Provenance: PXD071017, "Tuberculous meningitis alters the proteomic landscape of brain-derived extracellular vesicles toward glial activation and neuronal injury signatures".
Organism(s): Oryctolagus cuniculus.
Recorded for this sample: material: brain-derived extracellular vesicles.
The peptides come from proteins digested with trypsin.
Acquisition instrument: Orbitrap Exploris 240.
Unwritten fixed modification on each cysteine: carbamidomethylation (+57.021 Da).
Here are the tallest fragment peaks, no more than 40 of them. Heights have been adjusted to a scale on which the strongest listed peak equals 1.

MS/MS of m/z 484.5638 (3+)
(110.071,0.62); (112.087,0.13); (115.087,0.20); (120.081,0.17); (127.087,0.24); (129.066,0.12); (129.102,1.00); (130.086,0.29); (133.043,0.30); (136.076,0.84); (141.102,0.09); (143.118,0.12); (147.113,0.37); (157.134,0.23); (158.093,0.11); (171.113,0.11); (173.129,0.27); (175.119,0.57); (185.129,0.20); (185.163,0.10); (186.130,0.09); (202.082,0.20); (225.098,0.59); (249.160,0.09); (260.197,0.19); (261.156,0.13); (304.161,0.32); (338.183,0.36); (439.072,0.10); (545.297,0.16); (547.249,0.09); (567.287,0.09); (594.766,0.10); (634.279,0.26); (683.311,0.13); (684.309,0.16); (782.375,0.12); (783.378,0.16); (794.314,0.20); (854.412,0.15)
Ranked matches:
* SIKDTICSQDER (99%)
PTMs: only the fixed ones
Molecular formula: C57H98N18O24S
Matched intensity: 25%
Backbone bonds with an ion: 6 of 11
Source protein: Coronin (CORO1C, G1TRH5)
Protein positions: 501-512
Species: Oryctolagus cuniculus
Interpreted peaks:
(110.071,0.62) [n/a]; (112.087,0.13) [imm. R-NH3]; (115.087,0.20) [n/a]; (120.081,0.17) [n/a]; (127.087,0.24) [n/a]; (129.066,0.12) [n/a]; (129.102,1.00) [n/a]; (130.086,0.29) [n/a]; (133.043,0.30) [imm. C(cam)]; (136.076,0.84) [n/a]; (141.102,0.09) [n/a]; (143.118,0.12) [n/a]; (147.113,0.37) [n/a]; (157.134,0.23) [n/a]; (158.093,0.11) [y1-NH3]; (171.113,0.11) [n/a]; (173.129,0.27) [a2]; (175.119,0.57) [y1]; (185.129,0.20) [n/a]; (185.163,0.10) [n/a]; (186.130,0.09) [n/a]; (202.082,0.20) [n/a]; (225.098,0.59) [n/a]; (249.160,0.09) [n/a]; (260.197,0.19) [n/a]; (261.156,0.13) [n/a]; (304.161,0.32) [y2]; (338.183,0.36) [n/a]; (439.072,0.10) [n/a]; (545.297,0.16) [b5]; (547.249,0.09) [y4]; (567.287,0.09) [n/a]; (594.766,0.10) [n/a]; (634.279,0.26) [y5]; (683.311,0.13) [n/a]; (684.309,0.16) [n/a]; (782.375,0.12) [n/a]; (783.378,0.16) [n/a]; (794.314,0.20) [y6]; (854.412,0.15) [n/a]